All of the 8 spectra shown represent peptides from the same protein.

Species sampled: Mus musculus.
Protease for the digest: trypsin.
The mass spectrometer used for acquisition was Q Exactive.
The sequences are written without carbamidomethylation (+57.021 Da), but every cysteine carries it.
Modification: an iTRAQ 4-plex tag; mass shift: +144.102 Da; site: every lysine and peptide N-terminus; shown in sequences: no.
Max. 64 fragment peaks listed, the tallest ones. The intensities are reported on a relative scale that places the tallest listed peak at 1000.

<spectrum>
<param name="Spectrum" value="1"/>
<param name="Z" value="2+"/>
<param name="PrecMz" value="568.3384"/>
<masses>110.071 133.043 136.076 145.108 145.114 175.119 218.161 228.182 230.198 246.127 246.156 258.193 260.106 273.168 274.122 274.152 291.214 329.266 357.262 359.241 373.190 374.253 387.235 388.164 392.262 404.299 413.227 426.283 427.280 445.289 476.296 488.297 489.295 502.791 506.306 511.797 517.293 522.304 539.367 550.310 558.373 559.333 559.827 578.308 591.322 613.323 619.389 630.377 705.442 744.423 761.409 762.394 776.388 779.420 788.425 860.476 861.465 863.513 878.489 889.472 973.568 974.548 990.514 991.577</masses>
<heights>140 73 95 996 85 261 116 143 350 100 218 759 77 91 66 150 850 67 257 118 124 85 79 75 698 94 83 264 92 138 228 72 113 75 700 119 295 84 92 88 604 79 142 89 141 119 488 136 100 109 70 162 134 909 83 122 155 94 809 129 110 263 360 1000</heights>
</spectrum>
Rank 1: LVCLNTK
Estimated confidence: 99%
Marked peaks:
* 291.214 = y(1)
* 392.262 = y(2)
* 506.306 = y(3)
* 619.389 = y(4)
* 779.420 = y(5)
* 878.489 = y(6)
* 258.193 = b(1)
* 357.262 = b(2)
* 517.293 = b(3)
* 630.377 = b(4)
* 744.423 = b(5)
* 374.253 = y(2)-H2O
* 488.297 = y(3)-H2O
* 761.409 = y(5)-H2O
* 762.394 = y(5)-NH3
* 860.476 = y(6)-H2O
* 861.465 = y(6)-NH3
* 230.198 = a(1)
* 329.266 = a(2)
* 489.295 = a(3)
* 559.333 = prec-H2O 2+
* 559.827 = prec-NH3 2+
* 246.127 = internal CL-CO
* 260.106 = internal VC
* 274.122 = internal CL
* 373.190 = internal VCL
* 388.164 = internal CLN
* 133.043 = C(cam) immonium
* 145.108 = cleaved tag

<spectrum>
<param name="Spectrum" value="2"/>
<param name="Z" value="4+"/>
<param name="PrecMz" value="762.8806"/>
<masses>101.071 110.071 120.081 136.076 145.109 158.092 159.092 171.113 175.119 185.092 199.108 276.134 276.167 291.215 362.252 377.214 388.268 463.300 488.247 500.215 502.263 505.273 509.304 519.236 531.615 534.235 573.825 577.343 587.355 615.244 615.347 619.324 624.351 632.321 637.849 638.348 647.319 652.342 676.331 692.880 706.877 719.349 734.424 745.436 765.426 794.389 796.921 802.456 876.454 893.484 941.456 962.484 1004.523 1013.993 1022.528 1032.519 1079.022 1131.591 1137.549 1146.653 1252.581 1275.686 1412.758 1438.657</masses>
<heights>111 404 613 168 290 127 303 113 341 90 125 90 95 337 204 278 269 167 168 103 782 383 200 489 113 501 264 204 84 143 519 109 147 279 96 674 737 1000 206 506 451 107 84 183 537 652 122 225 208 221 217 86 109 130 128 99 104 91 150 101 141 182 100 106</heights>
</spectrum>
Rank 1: VCDLLKEEHPTWDDEQLFQTTR
Estimated confidence: 99%
Marked peaks:
* 175.119 = y(1)
* 276.167 = y(2)
* 377.214 = y(3)
* 505.273 = y(4)
* 652.342 = y(5)
* 765.426 = y(6)
* 893.484 = y(7)
* 1022.528 = y(8)
* 1137.549 = y(9)
* 1252.581 = y(10)
* 1438.657 = y(11)
* 519.236 = b(3)
* 632.321 = b(4)
* 509.304 = b(6) 2+
* 1146.653 = b(7)
* 573.825 = b(7) 2+
* 1275.686 = b(8)
* 638.348 = b(8) 2+
* 1412.758 = b(9)
* 706.877 = b(9) 2+
* 1013.993 = b(14) 2+
* 676.331 = b(14) 3+
* 719.349 = b(15) 3+
* 158.092 = y(1)-NH3
* 488.247 = y(4)-NH3
* 876.454 = y(7)-NH3
* 1004.523 = y(8)-H2O
* 796.921 = b(11)-H2O 2+
* 171.113 = internal PT-CO
* 199.108 = internal PT
* 276.134 = internal FQ
* 500.215 = internal PTWD
* 615.244 = internal PTWDD
* 101.071 = Q immonium
* 110.071 = H immonium
* 120.081 = F immonium
* 159.092 = W immonium
* 145.109 = cleaved tag

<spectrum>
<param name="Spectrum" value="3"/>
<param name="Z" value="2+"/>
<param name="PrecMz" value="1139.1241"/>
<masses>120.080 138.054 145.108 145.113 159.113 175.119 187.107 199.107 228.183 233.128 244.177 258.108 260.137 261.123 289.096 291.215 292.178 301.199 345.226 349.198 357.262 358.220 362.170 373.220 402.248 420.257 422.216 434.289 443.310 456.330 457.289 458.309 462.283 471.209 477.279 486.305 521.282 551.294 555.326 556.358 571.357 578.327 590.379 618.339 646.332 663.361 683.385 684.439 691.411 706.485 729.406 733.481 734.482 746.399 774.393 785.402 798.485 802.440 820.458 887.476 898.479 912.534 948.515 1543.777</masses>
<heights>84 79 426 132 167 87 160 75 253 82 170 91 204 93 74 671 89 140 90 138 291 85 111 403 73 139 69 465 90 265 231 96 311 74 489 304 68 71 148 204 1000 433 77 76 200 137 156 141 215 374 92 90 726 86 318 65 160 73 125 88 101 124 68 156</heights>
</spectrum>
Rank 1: FGLKPYTSFQELTGEK
Estimated confidence: 99%
Marked peaks:
* 291.215 = y(1)
* 420.257 = y(2)
* 477.279 = y(3)
* 578.327 = y(4)
* 691.411 = y(5)
* 820.458 = y(6)
* 948.515 = y(7)
* 1543.777 = y(12)
* 292.178 = b(1)
* 349.198 = b(2)
* 462.283 = b(3)
* 734.482 = b(4)
* 729.406 = b(10) 2+
* 402.248 = y(2)-H2O
* 802.440 = y(6)-H2O
* 434.289 = a(3)
* 706.485 = a(4)
* 362.170 = internal PYT
* 443.310 = internal GLK
* 120.080 = F immonium
* 145.108 = cleaved tag

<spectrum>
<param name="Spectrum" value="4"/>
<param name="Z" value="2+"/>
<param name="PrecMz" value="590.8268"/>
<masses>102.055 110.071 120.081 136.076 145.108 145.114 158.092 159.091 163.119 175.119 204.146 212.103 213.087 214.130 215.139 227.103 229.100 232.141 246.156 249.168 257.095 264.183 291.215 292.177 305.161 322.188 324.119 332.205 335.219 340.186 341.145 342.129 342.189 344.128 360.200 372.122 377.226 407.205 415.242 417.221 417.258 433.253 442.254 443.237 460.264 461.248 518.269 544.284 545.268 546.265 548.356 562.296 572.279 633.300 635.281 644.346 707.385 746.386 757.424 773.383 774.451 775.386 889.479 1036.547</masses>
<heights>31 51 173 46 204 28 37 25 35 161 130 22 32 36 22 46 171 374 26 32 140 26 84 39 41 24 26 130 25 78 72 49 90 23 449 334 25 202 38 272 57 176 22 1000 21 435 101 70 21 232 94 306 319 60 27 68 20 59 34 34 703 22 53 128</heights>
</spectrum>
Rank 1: FDPELLFR
Estimated confidence: 99%
Marked peaks:
* 175.119 = y(1)
* 322.188 = y(2)
* 548.356 = y(4)
* 774.451 = y(6)
* 889.479 = y(7)
* 292.177 = b(1)
* 407.205 = b(2)
* 633.300 = b(4)
* 746.386 = b(5)
* 158.092 = y(1)-NH3
* 305.161 = y(2)-NH3
* 417.258 = y(3)-H2O
* 757.424 = y(6)-NH3
* 264.183 = a(1)
* 324.119 = internal DPE-H2O
* 340.186 = internal PEL
* 342.129 = internal DPE
* 102.055 = E immonium
* 120.081 = F immonium
* 145.108 = cleaved tag

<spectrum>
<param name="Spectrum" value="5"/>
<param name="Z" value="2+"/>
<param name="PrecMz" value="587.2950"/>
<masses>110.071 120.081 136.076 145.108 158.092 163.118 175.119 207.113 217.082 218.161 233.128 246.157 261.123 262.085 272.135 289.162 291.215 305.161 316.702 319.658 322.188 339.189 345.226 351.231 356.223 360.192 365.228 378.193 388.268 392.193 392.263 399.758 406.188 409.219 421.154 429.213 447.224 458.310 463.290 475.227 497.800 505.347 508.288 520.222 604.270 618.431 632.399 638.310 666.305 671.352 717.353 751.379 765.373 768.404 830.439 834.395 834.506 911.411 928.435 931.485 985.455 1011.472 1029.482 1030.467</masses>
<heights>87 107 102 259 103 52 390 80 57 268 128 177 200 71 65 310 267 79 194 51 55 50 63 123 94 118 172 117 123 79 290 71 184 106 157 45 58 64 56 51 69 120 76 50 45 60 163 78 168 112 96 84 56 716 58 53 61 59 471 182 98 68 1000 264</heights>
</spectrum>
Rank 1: TCPYVSFR
Estimated confidence: 99%
Marked peaks:
* 175.119 = y(1)
* 322.188 = y(2)
* 409.219 = y(3)
* 508.288 = y(4)
* 671.352 = y(5)
* 768.404 = y(6)
* 928.435 = y(7)
* 246.157 = b(1)
* 406.188 = b(2)
* 666.305 = b(4)
* 765.373 = b(5)
* 158.092 = y(1)-NH3
* 305.161 = y(2)-NH3
* 392.193 = y(3)-NH3
* 751.379 = y(6)-NH3
* 911.411 = y(7)-NH3
* 834.395 = b(6)-H2O
* 218.161 = a(1)
* 378.193 = a(2)
* 638.310 = a(4)
* 360.192 = internal PYV
* 421.154 = internal CPY
* 447.224 = internal PYVS
* 520.222 = internal CPYV
* 120.081 = F immonium
* 136.076 = Y immonium
* 145.108 = cleaved tag

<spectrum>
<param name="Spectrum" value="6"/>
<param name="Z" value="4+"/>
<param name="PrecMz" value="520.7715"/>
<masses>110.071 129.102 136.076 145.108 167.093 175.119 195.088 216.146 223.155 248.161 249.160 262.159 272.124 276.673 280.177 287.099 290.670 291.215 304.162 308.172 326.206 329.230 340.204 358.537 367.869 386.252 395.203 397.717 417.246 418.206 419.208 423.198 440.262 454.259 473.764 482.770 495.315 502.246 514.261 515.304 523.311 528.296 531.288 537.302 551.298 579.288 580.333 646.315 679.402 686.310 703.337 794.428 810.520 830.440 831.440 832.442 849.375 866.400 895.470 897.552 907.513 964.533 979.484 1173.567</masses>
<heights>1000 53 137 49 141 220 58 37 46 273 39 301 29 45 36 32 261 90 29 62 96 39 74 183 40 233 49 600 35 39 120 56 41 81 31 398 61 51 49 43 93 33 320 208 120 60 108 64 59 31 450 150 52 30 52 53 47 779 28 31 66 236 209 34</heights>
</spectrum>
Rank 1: ALGHGVDLGHIYGDNLER
Estimated confidence: 99%
Marked peaks:
* 175.119 = y(1)
* 304.162 = y(2)
* 417.246 = y(3)
* 531.288 = y(4)
* 646.315 = y(5)
* 703.337 = y(6)
* 866.400 = y(7)
* 979.484 = y(8)
* 1173.567 = y(10)
* 216.146 = b(1)
* 329.230 = b(2)
* 386.252 = b(3)
* 523.311 = b(4)
* 262.159 = b(4) 2+
* 580.333 = b(5)
* 290.670 = b(5) 2+
* 679.402 = b(6)
* 340.204 = b(6) 2+
* 794.428 = b(7)
* 397.717 = b(7) 2+
* 907.513 = b(8)
* 454.259 = b(8) 2+
* 964.533 = b(9)
* 482.770 = b(9) 2+
* 551.298 = b(10) 2+
* 367.869 = b(10) 3+
* 514.261 = y(4)-NH3
* 686.310 = y(6)-NH3
* 849.375 = y(7)-NH3
* 473.764 = b(9)-H2O 2+
* 495.315 = a(4)
* 167.093 = internal GH-CO
* 195.088 = internal GH
* 272.124 = internal GVD
* 287.099 = internal GDN
* 308.172 = internal LGH
* 423.198 = internal DLGH
* 110.071 = H immonium
* 136.076 = Y immonium
* 145.108 = cleaved tag

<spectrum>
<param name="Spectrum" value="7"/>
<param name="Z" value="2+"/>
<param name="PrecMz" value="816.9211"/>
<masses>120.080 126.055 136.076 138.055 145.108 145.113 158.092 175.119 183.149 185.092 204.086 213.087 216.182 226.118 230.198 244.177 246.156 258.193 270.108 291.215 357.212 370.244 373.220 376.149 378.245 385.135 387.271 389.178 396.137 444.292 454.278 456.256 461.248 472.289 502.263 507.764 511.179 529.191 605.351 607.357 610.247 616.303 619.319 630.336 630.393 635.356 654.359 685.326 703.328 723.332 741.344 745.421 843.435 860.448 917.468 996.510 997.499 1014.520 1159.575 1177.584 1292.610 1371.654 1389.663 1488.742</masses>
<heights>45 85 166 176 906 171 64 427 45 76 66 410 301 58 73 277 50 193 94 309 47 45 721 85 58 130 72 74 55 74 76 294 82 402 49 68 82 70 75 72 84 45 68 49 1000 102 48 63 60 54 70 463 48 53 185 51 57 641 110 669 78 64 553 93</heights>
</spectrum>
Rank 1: VPDYPGDDGSVLVR
Estimated confidence: 99%
Marked peaks:
* 175.119 = y(1)
* 387.271 = y(3)
* 630.393 = y(6)
* 745.421 = y(7)
* 860.448 = y(8)
* 917.468 = y(9)
* 1014.520 = y(10)
* 507.764 = y(10) 2+
* 1177.584 = y(11)
* 1292.610 = y(12)
* 1389.663 = y(13)
* 244.177 = b(1)
* 456.256 = b(3)
* 619.319 = b(4)
* 158.092 = y(1)-NH3
* 370.244 = y(3)-NH3
* 996.510 = y(10)-H2O
* 997.499 = y(10)-NH3
* 1159.575 = y(11)-H2O
* 1371.654 = y(13)-H2O
* 216.182 = a(1)
* 185.092 = internal PD-CO
* 213.087 = internal PD
* 270.108 = internal PGD
* 357.212 = internal GSVL
* 376.149 = internal PDY
* 385.135 = internal PGDD
* 529.191 = internal PGDDGS
* 136.076 = Y immonium
* 145.108 = cleaved tag

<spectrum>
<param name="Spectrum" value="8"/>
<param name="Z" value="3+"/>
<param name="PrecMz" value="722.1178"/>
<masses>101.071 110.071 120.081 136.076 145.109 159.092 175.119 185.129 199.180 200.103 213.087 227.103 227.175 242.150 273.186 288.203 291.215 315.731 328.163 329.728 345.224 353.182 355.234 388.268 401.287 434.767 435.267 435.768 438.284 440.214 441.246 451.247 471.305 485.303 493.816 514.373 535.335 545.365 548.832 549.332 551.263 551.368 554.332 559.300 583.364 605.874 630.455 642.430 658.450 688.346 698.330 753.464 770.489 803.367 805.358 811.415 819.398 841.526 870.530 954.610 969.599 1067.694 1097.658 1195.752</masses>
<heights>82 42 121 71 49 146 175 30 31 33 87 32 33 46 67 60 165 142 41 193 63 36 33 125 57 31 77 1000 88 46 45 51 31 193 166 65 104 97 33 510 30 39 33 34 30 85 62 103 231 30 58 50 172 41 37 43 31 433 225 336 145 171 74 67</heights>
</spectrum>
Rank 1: KQLPDVQLLAQQLLLR
Estimated confidence: 99%
Marked peaks:
* 175.119 = y(1)
* 288.203 = y(2)
* 401.287 = y(3)
* 514.373 = y(4)
* 642.430 = y(5)
* 770.489 = y(6)
* 841.526 = y(7)
* 954.610 = y(8)
* 1067.694 = y(9)
* 1195.752 = y(10)
* 545.365 = b(2)
* 273.186 = b(2) 2+
* 658.450 = b(3)
* 329.728 = b(3) 2+
* 870.530 = b(5)
* 435.768 = b(5) 2+
* 969.599 = b(6)
* 485.303 = b(6) 2+
* 1097.658 = b(7)
* 549.332 = b(7) 2+
* 605.874 = b(8) 2+
* 753.464 = y(6)-NH3
* 630.455 = a(3)
* 185.129 = internal LA
* 199.180 = internal LL-CO
* 200.103 = internal AQ
* 213.087 = internal PD
* 227.175 = internal LL
* 242.150 = internal QL
* 328.163 = internal AQQ
* 355.234 = internal QLL
* 440.214 = internal PDVQ
* 441.246 = internal LAQQ
* 101.071 = Q immonium
* 145.109 = cleaved tag

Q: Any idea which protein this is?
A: Prostaglandin G/H synthase 1 (Ptgs1, P22437).

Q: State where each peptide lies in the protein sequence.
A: KQLPDVQLLAQQLLLR (171-186), ALGHGVDLGHIYGDNLER (225-242), VCDLLKEEHPTWDDEQLFQTTR (314-335), FDPELLFR (363-370), FGLKPYTSFQELTGEK (472-487), LVCLNTK (569-575), TCPYVSFR (576-583), VPDYPGDDGSVLVR (584-597).

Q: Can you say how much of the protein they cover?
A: The protein has 602 residues and they cover 109 of them (18%).